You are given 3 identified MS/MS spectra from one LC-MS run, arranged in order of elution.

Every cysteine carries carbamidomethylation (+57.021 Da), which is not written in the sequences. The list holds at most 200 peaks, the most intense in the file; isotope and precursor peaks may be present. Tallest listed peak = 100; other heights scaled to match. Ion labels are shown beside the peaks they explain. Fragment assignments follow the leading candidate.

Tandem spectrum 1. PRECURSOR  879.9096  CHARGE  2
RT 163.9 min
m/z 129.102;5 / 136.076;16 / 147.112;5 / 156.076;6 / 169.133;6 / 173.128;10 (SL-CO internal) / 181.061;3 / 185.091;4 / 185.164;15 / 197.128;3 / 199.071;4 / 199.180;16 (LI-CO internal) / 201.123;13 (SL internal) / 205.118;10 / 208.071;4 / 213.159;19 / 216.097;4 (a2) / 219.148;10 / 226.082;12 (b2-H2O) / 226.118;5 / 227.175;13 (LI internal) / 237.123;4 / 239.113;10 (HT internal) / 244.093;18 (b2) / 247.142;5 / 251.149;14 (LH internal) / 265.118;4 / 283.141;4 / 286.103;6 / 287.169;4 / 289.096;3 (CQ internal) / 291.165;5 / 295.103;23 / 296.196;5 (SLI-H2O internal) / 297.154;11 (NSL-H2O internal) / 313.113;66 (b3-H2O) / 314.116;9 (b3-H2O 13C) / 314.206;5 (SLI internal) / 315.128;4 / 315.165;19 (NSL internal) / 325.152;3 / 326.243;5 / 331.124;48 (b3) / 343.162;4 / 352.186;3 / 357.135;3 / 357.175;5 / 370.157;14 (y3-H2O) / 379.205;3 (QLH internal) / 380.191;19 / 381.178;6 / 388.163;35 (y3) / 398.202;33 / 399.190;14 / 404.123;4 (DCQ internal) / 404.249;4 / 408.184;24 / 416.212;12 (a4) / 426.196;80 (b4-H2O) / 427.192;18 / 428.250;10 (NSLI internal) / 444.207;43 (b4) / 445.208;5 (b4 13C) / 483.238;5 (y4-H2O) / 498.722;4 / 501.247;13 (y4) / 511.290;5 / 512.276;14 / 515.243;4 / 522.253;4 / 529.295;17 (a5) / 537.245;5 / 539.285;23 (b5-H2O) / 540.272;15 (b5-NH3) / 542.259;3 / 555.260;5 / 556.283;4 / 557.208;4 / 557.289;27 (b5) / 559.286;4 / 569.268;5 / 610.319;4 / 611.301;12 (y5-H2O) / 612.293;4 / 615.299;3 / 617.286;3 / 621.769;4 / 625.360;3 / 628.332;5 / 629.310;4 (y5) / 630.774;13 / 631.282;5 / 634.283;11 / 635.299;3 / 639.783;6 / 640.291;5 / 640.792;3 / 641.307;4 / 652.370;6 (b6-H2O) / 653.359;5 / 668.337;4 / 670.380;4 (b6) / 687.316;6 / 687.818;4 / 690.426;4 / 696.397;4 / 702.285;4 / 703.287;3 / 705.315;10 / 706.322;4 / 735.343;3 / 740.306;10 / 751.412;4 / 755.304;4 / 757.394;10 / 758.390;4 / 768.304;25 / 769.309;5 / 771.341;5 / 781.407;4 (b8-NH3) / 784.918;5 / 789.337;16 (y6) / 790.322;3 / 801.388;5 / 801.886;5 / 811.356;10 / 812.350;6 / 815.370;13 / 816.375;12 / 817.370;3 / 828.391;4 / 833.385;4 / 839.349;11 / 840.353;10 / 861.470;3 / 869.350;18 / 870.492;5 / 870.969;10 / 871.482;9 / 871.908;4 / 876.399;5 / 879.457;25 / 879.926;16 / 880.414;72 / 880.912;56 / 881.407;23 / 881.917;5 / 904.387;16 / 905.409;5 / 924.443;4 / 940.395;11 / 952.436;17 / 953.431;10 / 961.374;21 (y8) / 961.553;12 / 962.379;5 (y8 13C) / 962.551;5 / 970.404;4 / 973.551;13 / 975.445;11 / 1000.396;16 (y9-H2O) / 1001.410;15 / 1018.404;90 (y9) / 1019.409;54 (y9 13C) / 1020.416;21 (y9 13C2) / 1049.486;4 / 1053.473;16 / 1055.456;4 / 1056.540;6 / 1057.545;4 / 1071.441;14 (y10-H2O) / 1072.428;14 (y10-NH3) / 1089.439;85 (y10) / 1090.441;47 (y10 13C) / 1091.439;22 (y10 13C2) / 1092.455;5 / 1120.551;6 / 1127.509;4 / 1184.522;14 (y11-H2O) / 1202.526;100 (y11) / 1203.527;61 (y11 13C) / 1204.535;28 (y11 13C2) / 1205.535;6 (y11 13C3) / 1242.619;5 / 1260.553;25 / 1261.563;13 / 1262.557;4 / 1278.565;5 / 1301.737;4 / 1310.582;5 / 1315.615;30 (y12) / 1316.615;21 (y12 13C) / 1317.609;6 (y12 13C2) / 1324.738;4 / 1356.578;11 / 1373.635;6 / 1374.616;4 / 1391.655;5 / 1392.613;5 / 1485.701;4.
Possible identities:
1. ENSLILAGGDCQLHTM - 99%
Molecular formula: C72H119N21O26S2; Precursor mass error: -1.7 ppm; Explained intensity: 52%; Bonds covered: 11 of 15; Protein: THO complex subunit 6 (THOC6, Q86W42)

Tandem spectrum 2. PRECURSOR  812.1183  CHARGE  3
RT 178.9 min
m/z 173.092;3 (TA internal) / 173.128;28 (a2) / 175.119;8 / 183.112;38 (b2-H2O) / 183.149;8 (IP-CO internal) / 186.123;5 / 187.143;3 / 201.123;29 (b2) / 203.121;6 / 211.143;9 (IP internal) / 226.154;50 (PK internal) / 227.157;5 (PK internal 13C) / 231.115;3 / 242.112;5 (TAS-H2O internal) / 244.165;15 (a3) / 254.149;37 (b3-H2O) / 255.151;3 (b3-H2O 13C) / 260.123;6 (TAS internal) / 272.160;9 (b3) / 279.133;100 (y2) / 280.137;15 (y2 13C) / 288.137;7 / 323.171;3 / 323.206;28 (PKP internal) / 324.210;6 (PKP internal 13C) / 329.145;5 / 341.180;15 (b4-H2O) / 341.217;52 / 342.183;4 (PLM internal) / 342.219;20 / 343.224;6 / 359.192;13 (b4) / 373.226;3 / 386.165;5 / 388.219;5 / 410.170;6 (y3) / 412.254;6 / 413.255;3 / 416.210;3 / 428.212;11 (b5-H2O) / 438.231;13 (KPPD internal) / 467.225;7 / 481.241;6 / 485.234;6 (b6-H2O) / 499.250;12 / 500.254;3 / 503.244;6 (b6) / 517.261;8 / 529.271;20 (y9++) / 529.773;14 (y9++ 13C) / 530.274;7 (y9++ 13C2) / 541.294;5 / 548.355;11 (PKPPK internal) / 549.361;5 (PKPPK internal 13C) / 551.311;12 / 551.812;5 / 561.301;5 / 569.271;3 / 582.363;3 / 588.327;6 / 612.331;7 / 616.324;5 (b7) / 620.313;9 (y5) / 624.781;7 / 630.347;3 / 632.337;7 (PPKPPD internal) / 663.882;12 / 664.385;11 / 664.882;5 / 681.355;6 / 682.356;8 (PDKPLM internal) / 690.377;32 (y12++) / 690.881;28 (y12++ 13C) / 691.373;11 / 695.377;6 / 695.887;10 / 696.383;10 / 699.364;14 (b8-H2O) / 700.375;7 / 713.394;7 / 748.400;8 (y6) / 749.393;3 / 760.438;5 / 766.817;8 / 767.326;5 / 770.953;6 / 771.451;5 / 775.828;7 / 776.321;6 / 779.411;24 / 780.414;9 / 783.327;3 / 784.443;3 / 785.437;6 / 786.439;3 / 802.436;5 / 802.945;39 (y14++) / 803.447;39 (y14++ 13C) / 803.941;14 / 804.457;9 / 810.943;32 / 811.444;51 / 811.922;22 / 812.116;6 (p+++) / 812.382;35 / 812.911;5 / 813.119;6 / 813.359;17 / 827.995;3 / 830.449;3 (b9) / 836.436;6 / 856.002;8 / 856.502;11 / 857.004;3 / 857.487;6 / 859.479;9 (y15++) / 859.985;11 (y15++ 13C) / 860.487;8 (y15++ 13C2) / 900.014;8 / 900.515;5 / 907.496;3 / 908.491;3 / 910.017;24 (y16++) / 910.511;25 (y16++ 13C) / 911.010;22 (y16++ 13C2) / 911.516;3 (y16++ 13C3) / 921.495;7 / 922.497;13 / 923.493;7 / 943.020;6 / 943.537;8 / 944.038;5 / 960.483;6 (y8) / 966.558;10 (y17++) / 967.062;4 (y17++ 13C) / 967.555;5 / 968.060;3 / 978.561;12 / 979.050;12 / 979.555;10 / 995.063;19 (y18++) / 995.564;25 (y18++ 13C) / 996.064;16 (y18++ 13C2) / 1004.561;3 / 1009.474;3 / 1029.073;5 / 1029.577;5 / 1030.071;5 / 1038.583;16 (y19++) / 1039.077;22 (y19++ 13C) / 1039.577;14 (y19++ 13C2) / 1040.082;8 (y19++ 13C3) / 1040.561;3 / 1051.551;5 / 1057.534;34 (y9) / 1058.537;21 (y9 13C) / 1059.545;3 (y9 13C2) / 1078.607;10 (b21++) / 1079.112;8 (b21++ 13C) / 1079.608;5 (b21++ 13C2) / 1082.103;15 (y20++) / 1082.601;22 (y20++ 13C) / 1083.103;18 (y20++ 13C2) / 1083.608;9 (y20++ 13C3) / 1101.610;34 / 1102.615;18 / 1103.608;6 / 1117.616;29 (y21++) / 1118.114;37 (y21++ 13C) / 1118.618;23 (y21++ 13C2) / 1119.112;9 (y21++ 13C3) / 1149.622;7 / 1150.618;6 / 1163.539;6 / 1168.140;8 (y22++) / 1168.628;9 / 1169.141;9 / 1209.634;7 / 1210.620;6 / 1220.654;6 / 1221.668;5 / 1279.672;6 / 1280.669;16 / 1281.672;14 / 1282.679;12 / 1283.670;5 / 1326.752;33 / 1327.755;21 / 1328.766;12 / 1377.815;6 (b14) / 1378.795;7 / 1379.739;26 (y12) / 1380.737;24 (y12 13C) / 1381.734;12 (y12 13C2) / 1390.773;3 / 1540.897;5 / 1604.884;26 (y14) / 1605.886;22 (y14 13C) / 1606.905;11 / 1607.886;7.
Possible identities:
1. VTASSGITIPKPPKPPDKPLMPY - 99%
Molecular formula: C113H184N26O31S; Precursor mass error: -0.4 ppm; Explained intensity: 56%; Bonds covered: 16 of 22; Protein: SWI/SNF-related matrix-associated actin-dependent regulator of chromatin subfamily E member 1 (SMARCE1, Q969G3)

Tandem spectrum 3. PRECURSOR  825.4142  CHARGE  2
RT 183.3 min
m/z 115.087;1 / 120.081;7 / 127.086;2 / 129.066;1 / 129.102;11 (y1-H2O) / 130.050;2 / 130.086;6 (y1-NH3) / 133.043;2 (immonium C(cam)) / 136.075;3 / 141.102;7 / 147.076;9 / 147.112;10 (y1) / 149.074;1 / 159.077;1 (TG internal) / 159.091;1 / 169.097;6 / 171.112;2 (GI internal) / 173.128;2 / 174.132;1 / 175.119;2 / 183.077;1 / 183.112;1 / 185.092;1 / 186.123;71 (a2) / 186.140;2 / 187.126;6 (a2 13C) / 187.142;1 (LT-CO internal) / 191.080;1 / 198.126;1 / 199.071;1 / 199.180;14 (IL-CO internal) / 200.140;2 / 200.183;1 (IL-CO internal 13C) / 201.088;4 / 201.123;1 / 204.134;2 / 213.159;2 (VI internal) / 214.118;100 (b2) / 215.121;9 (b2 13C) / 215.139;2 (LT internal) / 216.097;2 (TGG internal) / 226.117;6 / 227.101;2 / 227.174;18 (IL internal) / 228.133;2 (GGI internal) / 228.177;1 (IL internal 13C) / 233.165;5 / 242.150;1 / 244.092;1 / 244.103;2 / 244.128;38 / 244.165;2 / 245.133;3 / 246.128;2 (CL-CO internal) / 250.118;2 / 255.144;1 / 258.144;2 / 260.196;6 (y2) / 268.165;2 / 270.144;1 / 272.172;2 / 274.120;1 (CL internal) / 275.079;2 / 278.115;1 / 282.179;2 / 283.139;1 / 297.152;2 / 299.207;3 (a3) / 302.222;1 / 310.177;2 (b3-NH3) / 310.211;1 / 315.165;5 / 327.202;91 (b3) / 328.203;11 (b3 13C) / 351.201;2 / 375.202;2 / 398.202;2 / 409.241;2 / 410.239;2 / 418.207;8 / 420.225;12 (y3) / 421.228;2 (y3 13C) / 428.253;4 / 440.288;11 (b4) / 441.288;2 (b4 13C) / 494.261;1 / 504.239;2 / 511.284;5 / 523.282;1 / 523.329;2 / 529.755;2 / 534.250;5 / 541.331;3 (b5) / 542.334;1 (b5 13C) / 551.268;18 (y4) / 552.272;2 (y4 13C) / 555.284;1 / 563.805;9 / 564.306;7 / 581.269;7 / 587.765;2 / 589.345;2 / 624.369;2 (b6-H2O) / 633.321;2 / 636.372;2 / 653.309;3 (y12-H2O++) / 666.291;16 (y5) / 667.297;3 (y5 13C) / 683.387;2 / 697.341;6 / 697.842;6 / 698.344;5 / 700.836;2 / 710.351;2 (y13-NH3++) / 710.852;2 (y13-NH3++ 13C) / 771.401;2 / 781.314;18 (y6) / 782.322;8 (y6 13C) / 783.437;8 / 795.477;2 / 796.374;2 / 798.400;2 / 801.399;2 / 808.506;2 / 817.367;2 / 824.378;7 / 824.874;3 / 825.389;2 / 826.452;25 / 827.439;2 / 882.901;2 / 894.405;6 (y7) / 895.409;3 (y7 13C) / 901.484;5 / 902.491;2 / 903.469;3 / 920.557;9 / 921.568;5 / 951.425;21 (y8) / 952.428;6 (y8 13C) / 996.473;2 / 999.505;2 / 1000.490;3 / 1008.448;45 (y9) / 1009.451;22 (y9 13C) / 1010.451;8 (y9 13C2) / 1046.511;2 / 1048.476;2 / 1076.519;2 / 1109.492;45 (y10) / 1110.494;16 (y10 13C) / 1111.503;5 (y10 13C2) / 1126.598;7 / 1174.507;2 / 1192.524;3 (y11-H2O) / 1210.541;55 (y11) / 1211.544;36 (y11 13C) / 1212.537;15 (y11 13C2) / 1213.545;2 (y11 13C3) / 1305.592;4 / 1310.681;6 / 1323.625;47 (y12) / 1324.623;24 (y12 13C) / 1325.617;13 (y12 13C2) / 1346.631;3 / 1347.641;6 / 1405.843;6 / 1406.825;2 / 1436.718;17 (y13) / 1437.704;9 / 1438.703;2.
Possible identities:
1. NVILTTGGIDDMCLK - 99%
Molecular formula: C69H120N18O24S2; Precursor mass error: -1.6 ppm; Explained intensity: 69%; Bonds covered: 13 of 14; Protein: T-complex protein 1 subunit alpha (TCP1, P17987)

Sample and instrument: The sample material stems from Homo sapiens. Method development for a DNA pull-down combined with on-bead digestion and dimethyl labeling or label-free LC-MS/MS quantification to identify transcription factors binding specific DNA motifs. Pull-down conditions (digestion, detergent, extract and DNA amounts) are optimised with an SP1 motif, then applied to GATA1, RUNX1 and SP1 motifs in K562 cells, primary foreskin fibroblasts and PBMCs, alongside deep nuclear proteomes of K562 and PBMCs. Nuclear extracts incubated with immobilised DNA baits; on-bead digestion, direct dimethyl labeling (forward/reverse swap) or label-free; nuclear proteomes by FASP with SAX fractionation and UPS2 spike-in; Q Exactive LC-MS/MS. The fragments were produced by HCD.